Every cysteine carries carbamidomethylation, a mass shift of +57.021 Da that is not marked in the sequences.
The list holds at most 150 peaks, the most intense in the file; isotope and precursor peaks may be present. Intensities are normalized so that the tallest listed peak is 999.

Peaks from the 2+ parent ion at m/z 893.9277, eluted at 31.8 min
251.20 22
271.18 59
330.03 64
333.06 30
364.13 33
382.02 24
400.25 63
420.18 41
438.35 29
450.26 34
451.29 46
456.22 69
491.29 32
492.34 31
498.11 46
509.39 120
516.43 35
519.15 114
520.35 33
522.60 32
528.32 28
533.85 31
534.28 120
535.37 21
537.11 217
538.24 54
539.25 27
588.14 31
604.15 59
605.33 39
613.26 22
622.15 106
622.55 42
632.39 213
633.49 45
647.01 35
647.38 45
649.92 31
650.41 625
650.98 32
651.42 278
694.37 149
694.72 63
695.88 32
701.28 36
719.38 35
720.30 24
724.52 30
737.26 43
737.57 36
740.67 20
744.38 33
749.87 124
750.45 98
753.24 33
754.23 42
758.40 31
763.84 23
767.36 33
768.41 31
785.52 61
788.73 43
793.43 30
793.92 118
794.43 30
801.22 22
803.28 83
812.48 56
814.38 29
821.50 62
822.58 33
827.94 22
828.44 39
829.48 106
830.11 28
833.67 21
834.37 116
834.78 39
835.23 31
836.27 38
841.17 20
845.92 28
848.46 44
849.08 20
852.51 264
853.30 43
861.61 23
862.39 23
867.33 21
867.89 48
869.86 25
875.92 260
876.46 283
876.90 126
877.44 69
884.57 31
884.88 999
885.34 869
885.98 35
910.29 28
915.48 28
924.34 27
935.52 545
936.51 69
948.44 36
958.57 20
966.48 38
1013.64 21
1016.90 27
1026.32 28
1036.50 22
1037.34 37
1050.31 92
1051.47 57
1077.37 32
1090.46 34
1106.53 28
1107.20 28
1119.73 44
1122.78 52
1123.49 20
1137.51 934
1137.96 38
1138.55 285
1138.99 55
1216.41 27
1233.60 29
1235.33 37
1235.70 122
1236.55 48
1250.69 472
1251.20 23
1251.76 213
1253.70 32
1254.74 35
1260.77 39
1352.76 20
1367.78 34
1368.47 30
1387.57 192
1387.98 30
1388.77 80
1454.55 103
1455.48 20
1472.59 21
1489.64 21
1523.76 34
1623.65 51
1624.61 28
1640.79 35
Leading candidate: EAAQHISDNSSINSSVK, 0.99
Mods: none | Elemental formula: C72H119N23O30 | Calculated monoisotopic mass: 1785.8493 Da | Source protein: NAD(P)(+)--arginine ADP-ribosyltransferase (AB1Y20_013272, A0AB34IL50) | Location: 434-450 | Measured neutral mass: 1785.841 Da | Order not fixed by the main ion series: A3-Q4, S15-K17
Ion assignments: y4 = 420.18, y5 = 534.28, y6 = 647.38, y8 = 821.50, y9 = 935.52, y10 = 1050.31, y11 = 1137.51, y12 = 1250.69, y13 = 1387.57, y13++ = 694.37, y15++ = 793.92, y16++ = 829.48, b4 = 400.25, b5 = 537.11, b6 = 650.41, b7 = 737.26, b8 = 852.51, b9 = 966.48, b12 = 1253.70, b13 = 1367.78, b14 = 1454.55, b5-H2O = 519.15, b6-H2O = 632.39, b7-H2O = 719.38, b8-H2O = 834.37, b9-H2O = 948.44, b10-NH3 = 1036.50, b11-NH3 = 1123.49, b12-H2O = 1235.70, b15-H2O = 1523.76, a5 = 509.39, a6 = 622.15, precursor-H2O++ = 884.88, y5 isotope = 535.37, b5 isotope = 538.24, y8 isotope = 822.58, y9 isotope = 936.51, y10 isotope = 1051.47, b14 isotope = 1455.48

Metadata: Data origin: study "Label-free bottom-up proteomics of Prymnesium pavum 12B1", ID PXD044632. Species sampled: Prymnesium parvum. Peptides were produced with trypsin as the protease. Spectra were acquired by CID fragmentation; the instrument was Orbitrap Fusion. Expect fragment mass errors of up to 0.5 m/z.